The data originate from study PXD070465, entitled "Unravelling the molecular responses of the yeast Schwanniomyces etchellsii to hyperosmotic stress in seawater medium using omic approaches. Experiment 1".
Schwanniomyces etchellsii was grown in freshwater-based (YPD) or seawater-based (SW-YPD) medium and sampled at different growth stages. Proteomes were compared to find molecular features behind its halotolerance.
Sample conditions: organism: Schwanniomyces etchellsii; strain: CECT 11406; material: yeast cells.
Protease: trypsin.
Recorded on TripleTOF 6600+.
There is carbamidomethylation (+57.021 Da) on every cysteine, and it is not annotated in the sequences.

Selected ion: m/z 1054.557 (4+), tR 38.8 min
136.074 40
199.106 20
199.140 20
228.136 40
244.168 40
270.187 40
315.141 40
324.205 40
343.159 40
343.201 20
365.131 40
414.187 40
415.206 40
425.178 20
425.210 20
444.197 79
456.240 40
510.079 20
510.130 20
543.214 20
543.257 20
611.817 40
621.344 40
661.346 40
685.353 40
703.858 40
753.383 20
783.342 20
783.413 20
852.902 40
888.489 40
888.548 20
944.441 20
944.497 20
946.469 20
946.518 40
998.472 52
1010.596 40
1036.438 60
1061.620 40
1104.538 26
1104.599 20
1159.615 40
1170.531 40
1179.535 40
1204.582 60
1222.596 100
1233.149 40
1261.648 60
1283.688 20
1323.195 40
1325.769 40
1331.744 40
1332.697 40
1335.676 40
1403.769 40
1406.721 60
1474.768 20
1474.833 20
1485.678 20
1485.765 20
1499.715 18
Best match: EAYVNQRPTYLAFPTNMVDVQIPIESLDKPLDLSLPK, probability 0.60
Measured neutral mass: 4214.199 Da
Peak labels: 244.168 (y2) | 1325.769 (y12) | 1331.744 (y24²⁺) | 1222.596 (b10) | 1335.676 (b11) | 1406.721 (b12) | 703.858 (b12²⁺) | 270.187 (y5-H2O²⁺) | 1323.195 (y24-NH3²⁺) | 1204.582 (b10-H2O) | 444.197 (PTNM internal) | 136.074 (immonium Y)